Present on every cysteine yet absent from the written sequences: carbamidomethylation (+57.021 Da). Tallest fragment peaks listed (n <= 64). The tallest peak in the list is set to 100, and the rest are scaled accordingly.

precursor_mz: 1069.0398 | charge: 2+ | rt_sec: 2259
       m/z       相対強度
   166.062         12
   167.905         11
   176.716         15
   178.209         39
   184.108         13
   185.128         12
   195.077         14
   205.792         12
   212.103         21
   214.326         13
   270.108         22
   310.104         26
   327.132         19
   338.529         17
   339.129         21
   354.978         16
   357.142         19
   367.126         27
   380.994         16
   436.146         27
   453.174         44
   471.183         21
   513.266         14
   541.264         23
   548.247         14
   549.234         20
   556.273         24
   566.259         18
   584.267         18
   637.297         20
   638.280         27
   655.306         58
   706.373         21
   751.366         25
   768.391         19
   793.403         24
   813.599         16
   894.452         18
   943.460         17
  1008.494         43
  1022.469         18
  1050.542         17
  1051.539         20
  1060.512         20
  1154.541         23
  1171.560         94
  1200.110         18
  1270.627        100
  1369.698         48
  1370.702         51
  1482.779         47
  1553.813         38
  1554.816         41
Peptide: NPDGSIALVVYNTSGSSNTIK
Confidence: near certain, 99%
Chemical formula: C91H149N25O34 | Theoretical neutral mass: 2136.0699 Da | Error: -2.3 ppm | Matched intensity: 73% | Backbone bonds with an ion: 12 of 20 | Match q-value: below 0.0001 | Species: Flavobacterium johnsoniae | Observed mass: 2136.065 Da | Order taken from the database: N1-P2, G4-S5, G15-K21
Fragment annotation:
y12	1270.627
y11	1171.560
b7	655.306
y13 M+1	1370.702
y13	1369.698
y14	1482.779
b5-H2O	453.174
y10	1008.494
y15 M+1	1554.816
y15	1553.813
b4-NH3	367.126
b7-NH3	638.280
b3-NH3	310.104
b8-NH3	751.366
a6	556.273
y8	793.403
PDGSIA internal	541.264
y11-NH3	1154.541
PDG internal	270.108
b2	212.103
y7	706.373
b5	471.183
b7-H2O	637.297
b3	327.132
b8	768.391
PDGS internal	357.142
b6-H2O	566.259
y9	894.452
b6	584.267
b2-NH3	195.077
a2	184.108
IA internal	185.128

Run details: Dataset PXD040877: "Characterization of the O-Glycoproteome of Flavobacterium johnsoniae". The sample analysed here came from Flavobacterium johnsoniae UW101. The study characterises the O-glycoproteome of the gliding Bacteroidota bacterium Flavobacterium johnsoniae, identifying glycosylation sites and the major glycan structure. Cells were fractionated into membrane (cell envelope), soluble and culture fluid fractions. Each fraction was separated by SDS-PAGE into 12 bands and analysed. Cells fractionated into membrane, soluble and culture fluid; SDS-PAGE, 12 gel bands excised, in-gel trypsin digestion; label-free LC-MS/MS on Orbitrap Fusion Lumos. Sample conditions: strain: UW101; extract: SDS-PAGE gel bands, trypsin digest. Cleaved with trypsin. The measurements were made on Orbitrap Fusion Lumos.